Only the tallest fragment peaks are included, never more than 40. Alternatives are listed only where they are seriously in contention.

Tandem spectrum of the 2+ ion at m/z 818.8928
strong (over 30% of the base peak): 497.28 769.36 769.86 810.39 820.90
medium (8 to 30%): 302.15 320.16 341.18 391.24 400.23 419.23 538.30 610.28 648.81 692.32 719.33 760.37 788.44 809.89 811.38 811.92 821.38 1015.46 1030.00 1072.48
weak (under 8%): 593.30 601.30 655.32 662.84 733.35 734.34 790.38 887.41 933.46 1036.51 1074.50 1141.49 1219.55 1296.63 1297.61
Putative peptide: VPGSPYEFNQELEK - probable
Modifications: none
Molecular formula: C74H109N17O25
Intensity explained: 38%
Backbone bonds with an ion: 5 of 13
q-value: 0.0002
Measured neutral mass: 1635.771 Da
Peak annotations: b4 341.18, b6 601.30, y10++ 648.81, y11++ 692.32, y6 760.37, y13++ 769.36, y13++ M+1 769.86, parent-H2O++ 809.89, parent-NH3++ 810.39, y8 1036.51, y10 1296.63
Probably mixed in: ATFVFGQM(ox)NEPPGAR [z=2] - b3 320.16, y4 400.23, b4 419.23, y5 497.28, y9 1015.46, y10 1072.48, b10 1141.49, y11 1219.55

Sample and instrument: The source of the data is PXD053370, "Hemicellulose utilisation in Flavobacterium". In terms of species, the sample is from Flavobacterium sp. F52. Recorded for this sample: strain: DSM2064 (UW101); material: whole cells; medium: minimal A medium with glucose. For digestion, trypsin was used. The measurements were made on Orbitrap Fusion.